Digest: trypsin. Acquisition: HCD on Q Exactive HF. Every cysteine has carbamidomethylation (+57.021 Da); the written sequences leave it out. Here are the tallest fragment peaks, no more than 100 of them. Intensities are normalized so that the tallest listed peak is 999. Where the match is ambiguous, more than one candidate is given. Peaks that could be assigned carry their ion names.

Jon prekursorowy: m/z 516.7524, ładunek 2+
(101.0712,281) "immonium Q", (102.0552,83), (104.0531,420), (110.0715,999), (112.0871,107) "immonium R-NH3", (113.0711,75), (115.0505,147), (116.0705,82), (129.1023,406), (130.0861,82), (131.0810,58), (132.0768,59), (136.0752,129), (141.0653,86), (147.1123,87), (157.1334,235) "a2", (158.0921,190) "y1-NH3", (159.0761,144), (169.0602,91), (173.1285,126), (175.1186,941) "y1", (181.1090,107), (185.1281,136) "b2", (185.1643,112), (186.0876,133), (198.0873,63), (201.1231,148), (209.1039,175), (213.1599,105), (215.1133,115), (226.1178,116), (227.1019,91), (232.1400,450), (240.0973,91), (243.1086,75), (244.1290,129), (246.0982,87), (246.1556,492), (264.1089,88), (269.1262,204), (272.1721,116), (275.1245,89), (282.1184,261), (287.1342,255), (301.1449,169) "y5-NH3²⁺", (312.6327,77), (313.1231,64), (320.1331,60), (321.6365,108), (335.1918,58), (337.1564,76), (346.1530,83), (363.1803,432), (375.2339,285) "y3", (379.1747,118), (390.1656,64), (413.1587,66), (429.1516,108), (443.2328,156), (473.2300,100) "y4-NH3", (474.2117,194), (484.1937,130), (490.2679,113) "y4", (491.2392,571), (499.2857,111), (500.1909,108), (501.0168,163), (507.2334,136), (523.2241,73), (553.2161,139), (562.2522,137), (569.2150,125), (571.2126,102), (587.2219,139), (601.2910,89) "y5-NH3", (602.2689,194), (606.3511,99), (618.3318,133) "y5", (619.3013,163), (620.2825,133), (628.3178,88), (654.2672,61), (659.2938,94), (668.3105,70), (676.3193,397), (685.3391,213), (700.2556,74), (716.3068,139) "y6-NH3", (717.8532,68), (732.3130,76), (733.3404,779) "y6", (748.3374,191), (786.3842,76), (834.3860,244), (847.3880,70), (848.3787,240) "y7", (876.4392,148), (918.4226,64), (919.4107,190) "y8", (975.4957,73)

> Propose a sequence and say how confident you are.
IADDQN(deam)SLR
Confidence in the match: very high, 98%
Could also be: nothing close

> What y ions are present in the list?
y1, y3, y4, y5, y6, y7 and y8.

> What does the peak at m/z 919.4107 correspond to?
m/z 919.4107 corresponds to y8, i.e. the last 8 residues (ADDQNSLR), charge 1+.

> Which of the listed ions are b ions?
b2.

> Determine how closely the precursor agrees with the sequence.
By calculation the m/z is 516.7515, which means an error of +1.8 ppm.